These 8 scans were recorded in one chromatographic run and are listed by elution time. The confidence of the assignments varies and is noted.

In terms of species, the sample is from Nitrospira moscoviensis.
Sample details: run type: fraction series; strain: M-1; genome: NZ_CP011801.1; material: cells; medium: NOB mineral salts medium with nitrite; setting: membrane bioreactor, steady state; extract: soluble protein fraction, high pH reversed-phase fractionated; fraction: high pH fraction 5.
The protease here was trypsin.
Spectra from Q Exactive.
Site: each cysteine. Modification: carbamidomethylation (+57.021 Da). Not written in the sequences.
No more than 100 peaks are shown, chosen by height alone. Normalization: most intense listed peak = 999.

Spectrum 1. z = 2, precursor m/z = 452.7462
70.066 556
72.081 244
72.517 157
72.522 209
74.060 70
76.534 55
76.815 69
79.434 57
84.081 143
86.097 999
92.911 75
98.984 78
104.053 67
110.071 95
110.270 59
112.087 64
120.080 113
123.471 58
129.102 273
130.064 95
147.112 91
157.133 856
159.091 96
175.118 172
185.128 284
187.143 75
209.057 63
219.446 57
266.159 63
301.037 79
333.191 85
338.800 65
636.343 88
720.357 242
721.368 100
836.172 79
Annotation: 147.11 y1; 333.19 y2; 720.36 y6; 185.13 b2; 129.10 y1-H2O; 157.13 a2; 74.06 T immonium; 84.08 K-NH3 immonium; 86.10 L/I immonium; 159.09 W immonium
Candidates:
1) ALATTNWK [0.80]

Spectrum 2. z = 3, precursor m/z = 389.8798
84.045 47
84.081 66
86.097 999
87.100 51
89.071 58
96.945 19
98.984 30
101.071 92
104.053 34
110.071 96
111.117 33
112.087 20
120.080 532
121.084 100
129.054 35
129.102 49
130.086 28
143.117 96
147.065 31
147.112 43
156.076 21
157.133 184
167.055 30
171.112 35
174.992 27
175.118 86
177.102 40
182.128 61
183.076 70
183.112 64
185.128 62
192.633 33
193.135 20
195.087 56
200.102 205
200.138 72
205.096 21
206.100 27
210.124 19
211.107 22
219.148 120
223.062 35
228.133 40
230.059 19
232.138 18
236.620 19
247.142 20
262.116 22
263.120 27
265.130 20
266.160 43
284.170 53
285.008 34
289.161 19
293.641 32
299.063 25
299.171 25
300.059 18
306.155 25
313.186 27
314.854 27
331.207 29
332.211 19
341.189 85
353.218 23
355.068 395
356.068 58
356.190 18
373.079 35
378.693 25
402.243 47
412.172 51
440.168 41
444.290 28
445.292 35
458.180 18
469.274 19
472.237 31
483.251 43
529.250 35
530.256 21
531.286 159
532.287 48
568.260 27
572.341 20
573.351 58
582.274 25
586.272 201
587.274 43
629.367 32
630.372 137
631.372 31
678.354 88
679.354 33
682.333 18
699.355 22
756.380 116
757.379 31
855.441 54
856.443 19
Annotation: 147.11 y1; 284.17 y2; 341.19 y3; 472.24 y4; 236.62 y4 2+; 529.25 y5; 265.13 y5 2+; 586.27 y6; 293.64 y6 2+; 699.36 y7; 756.38 y8; 378.69 y8 2+; 855.44 y9; 185.13 b2; 313.19 b3; 469.27 b5; 129.10 y1-H2O; 130.09 y1-NH3; 266.16 y2-H2O; 682.33 y7-NH3; 157.13 a2; 228.13 int. GLG; 299.17 int. AQV; 356.19 int. AQVG; 84.05 Q-NH3 immonium; 84.08 K-NH3 immonium; 86.10 L/I immonium; 101.07 Q immonium; 104.05 M immonium; 110.07 H immonium; 87.10 L/I immonium isotope; 530.26 y5 isotope; 587.27 y6 isotope; 757.38 y8 isotope; 856.44 y9 isotope
Candidates:
1) LAQVGLGGMGHK [0.99]
Mods: none; Theoretical neutral mass: 1166.6230 Da; Protein match: Toluene transporter subunit: ATP-binding component of ABC superfamily (yrbF, A0A0K2G874); Protein positions: 122-133
Probable co-eluting peptide: FGGAIVGR, 2+, precursor 388.72. Ions: 175.12 y1; 205.10 b2; 232.14 y2; 262.12 b3; 331.21 y3; 444.29 y4; 629.37 y7

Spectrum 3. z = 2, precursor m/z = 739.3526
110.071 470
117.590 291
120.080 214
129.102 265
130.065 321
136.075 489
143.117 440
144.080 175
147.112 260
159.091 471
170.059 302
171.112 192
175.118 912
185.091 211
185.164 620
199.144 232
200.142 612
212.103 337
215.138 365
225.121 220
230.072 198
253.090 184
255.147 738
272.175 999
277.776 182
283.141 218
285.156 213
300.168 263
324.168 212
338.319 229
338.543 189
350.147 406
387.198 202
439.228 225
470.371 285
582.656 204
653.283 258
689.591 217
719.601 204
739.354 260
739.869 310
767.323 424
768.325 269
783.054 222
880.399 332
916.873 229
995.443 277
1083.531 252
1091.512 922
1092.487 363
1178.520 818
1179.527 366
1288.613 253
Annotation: 175.12 y1; 653.28 y5; 767.32 y6; 880.40 y7; 1091.51 y9; 1178.52 y10; 300.17 b2; 387.20 b3; 272.18 a2; 739.35 prec 2+; 439.23 int. PNLN; 136.08 Y immonium; 159.09 W immonium; 768.33 y6 isotope; 1179.53 y10 isotope
Candidates:
1) WLSPNLNYEADR [0.99]
Mods: none; Theoretical neutral mass: 1476.6997 Da; Protein match: Methionine synthase (metH, A0A0K2GCU2); Protein positions: 1221-1232

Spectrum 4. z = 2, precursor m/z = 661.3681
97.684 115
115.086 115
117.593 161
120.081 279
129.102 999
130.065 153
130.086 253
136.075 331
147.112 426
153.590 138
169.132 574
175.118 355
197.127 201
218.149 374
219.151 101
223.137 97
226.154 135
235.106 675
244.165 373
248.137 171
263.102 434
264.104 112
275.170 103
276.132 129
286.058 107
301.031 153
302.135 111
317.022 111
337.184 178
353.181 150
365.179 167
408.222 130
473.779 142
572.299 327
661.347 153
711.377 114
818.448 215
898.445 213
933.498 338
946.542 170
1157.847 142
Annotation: 147.11 y1; 218.15 y2; 473.78 y9 2+; 263.10 b2; 129.10 y1-H2O; 130.09 y1-NH3; 235.11 a2; 302.14 int. DSV; 120.08 F immonium; 219.15 y2 isotope; 264.10 b2 isotope
Candidates:
1) DFLKDSVLSVAK [0.90]
Mods: none; Theoretical neutral mass: 1320.7289 Da; Protein match: Ferredoxin-type protein NapG (napG, A0A0K2GGD4); Protein positions: 11-22

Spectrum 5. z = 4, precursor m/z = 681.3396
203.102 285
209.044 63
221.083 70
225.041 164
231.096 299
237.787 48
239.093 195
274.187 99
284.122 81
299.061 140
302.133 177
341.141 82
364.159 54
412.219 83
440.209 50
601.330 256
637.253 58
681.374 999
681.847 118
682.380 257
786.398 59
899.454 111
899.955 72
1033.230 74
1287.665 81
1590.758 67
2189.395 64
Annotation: 274.19 y2; 601.33 y5; 1287.67 y11; 786.40 y13 2+; 899.45 y15 2+; 231.10 b2; 302.13 b3; 284.12 b3-H2O; 203.10 a2; 364.16 int. PEH; 899.96 y15 2+ isotope
Candidates:
1) TEAAPADGVLPEHFYATTHLPTEVR [0.90]
Mods: none; Theoretical neutral mass: 2721.3398 Da; Protein match: ornithine cyclodeaminase (NITMOv2_0476, A0A0K2G8K6); Protein positions: 85-109

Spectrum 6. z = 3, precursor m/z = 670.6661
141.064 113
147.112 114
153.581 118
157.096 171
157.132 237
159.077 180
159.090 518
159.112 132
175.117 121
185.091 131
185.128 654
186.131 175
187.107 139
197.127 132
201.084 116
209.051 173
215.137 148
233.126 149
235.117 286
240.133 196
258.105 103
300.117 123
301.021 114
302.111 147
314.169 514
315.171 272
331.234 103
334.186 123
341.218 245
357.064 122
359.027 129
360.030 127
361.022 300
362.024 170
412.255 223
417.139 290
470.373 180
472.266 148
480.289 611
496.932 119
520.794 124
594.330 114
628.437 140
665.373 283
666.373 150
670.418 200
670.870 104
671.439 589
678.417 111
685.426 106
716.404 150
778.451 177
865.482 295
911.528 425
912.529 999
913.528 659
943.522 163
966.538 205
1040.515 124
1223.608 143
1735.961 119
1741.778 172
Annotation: 147.11 y1; 480.29 y4; 594.33 y5; 665.37 y6; 778.45 y7; 865.48 y8; 966.54 y9; 159.08 b2; 141.06 b2-H2O; 240.13 b3-H2O; 334.19 int. PHV; 417.14 int. DDW; 159.09 W immonium; 666.37 y6 isotope
Candidates:
1) ASVDDWLEQTSIANPHVK [0.90]
Mods: none; Theoretical neutral mass: 2008.9854 Da; Protein match: Type 2 DNA topoisomerase 6 subunit B (top6B, A0A0K2GCK6); Protein positions: 233-250

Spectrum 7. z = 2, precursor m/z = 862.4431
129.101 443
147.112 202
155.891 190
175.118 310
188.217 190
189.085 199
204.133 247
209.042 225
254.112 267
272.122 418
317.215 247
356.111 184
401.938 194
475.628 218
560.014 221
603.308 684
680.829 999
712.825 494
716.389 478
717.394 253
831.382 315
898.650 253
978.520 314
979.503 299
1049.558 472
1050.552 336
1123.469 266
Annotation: 147.11 y1; 204.13 y2; 317.22 y3; 603.31 y6; 716.39 y7; 978.52 y9; 1049.56 y10; 189.09 b2; 129.10 y1-H2O; 272.12 b3-H2O; 717.39 y7 isotope
Candidates:
1) STTASNLAYVLGNDLGK [0.99]
Mods: none; Theoretical neutral mass: 1722.8788 Da; Protein match: non-specific protein-tyrosine kinase (NITMOv2_3413, A0A0K2GFR4); Protein positions: 625-641

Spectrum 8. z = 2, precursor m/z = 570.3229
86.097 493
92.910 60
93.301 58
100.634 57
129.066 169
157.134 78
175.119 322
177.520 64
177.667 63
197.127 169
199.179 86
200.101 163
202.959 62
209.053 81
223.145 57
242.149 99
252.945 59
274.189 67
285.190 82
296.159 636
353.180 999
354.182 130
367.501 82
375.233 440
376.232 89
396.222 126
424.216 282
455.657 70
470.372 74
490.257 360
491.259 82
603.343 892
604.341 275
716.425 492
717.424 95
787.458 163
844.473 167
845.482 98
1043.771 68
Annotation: 175.12 y1; 274.19 y2; 375.23 y3; 490.26 y4; 603.34 y5; 716.43 y6; 787.46 y7; 844.47 y8; 296.16 b3; 353.18 b4; 424.22 b5; 197.13 a2; 396.22 a5; 129.07 int. AG; 200.10 int. AGA; 242.15 int. IAG; 86.10 L/I immonium; 354.18 b4 isotope; 491.26 y4 isotope; 604.34 y5 isotope; 717.42 y6 isotope; 845.48 y8 isotope
Candidates:
1) (pyro)-QIAGAILDTVR [0.99]
Mods: cyclisation to pyroglutamate on the N-terminus; Theoretical neutral mass: 1138.6346 Da; Protein match: Branched-chain-amino-acid aminotransferase (ilvE, A0A0K2GA12); Protein positions: 77-87